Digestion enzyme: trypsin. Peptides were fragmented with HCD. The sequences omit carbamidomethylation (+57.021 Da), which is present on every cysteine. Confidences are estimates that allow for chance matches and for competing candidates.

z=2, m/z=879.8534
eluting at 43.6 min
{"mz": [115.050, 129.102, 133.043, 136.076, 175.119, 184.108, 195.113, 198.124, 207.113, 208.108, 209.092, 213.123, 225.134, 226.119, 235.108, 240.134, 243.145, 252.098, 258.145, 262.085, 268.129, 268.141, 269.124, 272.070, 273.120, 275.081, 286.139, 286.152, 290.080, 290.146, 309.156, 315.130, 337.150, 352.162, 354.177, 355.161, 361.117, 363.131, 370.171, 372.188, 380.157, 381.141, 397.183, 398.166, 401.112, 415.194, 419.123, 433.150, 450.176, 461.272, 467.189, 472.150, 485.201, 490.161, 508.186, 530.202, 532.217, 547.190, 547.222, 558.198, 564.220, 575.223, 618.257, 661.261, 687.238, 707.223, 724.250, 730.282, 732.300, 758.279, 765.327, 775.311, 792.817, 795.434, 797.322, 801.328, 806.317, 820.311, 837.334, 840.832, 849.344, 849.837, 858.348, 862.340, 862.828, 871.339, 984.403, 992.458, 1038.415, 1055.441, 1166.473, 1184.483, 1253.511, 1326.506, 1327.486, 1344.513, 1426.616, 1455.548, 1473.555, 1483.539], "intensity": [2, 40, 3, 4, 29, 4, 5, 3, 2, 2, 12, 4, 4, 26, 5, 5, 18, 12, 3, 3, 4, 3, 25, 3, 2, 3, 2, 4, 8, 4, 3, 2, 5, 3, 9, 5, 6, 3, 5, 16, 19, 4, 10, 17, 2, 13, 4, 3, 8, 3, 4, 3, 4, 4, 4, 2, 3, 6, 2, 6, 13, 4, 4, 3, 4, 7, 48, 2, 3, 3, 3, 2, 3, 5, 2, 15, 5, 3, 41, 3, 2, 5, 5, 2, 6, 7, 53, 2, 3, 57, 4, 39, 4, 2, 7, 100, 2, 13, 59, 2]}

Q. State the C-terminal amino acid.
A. Arginine, symbol R.

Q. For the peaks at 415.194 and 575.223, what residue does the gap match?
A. The spacing of 160.029 matches cysteine (C) with carbamidomethylation, whose residue mass is 160.031.

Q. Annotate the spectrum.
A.
imm C(cam) 133.043
y1 175.119
internal-KE-H2O 240.134
internal-KE 258.145
internal-EC-CO 262.085
b2-H2O 268.141
b2-NH3 269.124
internal-EC-H2O 272.070
y2-NH3 273.120
internal-CN 275.081
b2 286.152
internal-EC 290.080
y2 290.146
internal-CEA 361.117
b3-H2O 397.183
b3-NH3 398.166
internal-ECE-H2O 401.112
b3 415.194
internal-ECE 419.123
y3-NH3 433.150
y3 450.176
internal-ECEA 490.161
internal-CEAF 508.186
y4-NH3 547.190
internal-KECE 547.222
b4-NH3 558.198
y4 564.220
b4 575.223
b5-NH3 687.238
y5-NH3 707.223
y5 724.250
b6-NH3 758.279
b6 775.311
y12-NH3++ 792.817
y12++ 801.328
y6-NH3 820.311
y6 837.334
precursor-NH3++ 871.339
y7 984.403
y8-NH3 1038.415
y8 1055.441
y9-H2O 1166.473
y9 1184.483
y10-H2O 1326.506
y10-NH3 1327.486
y10 1344.513
y11-H2O 1455.548
y11 1473.555

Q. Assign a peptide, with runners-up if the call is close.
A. [Carbamyl]-NKECEAFICNCDR
Match confidence: 0.99
Other candidates: none

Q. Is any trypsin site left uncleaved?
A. 1 missed, following K2.

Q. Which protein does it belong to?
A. Phospholipase A2 (PLA2G1B, P04054), residues 110 to 122.